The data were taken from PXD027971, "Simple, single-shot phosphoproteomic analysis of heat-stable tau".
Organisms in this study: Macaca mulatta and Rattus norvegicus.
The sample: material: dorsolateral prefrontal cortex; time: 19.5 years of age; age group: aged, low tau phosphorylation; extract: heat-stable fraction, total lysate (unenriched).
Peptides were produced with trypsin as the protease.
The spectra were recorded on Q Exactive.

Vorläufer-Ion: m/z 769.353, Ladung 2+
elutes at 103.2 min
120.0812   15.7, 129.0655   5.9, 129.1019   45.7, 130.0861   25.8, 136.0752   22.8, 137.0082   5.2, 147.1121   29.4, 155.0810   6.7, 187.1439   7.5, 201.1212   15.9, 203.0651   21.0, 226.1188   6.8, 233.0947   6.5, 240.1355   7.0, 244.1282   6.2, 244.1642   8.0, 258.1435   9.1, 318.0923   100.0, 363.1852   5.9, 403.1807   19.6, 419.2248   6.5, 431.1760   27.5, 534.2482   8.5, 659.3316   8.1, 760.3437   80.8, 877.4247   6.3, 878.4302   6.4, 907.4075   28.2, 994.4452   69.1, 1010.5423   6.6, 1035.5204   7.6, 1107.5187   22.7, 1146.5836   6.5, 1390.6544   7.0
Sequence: SDDLISFPEDQSGK, probability 99%
Theoretical neutral mass: 1536.6944 Da; Cleavages seen: 9 of 13; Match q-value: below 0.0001; Order not fixed by the main ion series: S1-D2, P8-E9, Q11-G13
Explained peaks: 120.0812 [Imm-F], 129.1019 [y1-H2O], 130.0861 [y1-NH3], 147.1121 [y1], 201.1212 [int(IS)], 203.0651 [b2], 318.0923 [b3], 403.1807 [a4], 419.2248 [y4], 431.1760 [b4], 534.2482 [y5], 760.3437 [y7], 907.4075 [y8], 994.4452 [y9], 1107.5187 [y10]